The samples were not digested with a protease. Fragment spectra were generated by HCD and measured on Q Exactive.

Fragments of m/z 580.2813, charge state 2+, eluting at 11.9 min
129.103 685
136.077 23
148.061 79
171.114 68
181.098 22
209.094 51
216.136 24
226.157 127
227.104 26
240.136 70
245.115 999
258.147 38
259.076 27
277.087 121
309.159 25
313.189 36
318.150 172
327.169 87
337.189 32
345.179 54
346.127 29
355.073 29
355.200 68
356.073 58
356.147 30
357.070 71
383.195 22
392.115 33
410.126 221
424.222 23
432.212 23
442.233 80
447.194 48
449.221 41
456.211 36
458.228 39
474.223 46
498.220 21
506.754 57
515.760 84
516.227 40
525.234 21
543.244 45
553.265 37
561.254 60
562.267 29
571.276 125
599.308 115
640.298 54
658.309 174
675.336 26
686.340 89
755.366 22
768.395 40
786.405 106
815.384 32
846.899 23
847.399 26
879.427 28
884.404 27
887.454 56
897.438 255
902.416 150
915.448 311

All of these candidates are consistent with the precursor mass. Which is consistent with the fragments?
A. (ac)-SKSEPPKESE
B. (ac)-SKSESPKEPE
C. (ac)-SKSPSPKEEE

The answer is B.

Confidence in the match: confident
Peak identities:
- 148.061: y1
- 245.115: y2
- 599.308: y5
- 686.340: y6
- 815.384: y7
- 902.416: y8
- 515.760: y9(2+)
- 258.147: b2
- 345.179: b3
- 474.223: b4
- 561.254: b5
- 658.309: b6
- 786.405: b7
- 915.448: b8
- 458.228: b8(2+)
- 506.754: b9(2+)
- 227.104: y2-H2O
- 356.147: y3-H2O
- 884.404: y8-H2O
- 240.136: b2-H2O
- 327.169: b3-H2O
- 456.211: b4-H2O
- 543.244: b5-H2O
- 640.298: b6-H2O
- 768.395: b7-H2O
- 897.438: b8-H2O
- 449.221: b8-H2O(2+)
- 887.454: a8
- 571.276: precursor-H2O(2+)
- 216.136: internal KS
- 226.157: internal PK
- 313.189: internal SPK
- 337.189: internal PKE-H2O
- 355.200: internal PKE
- 432.212: internal KSES
- 442.233: internal ESPK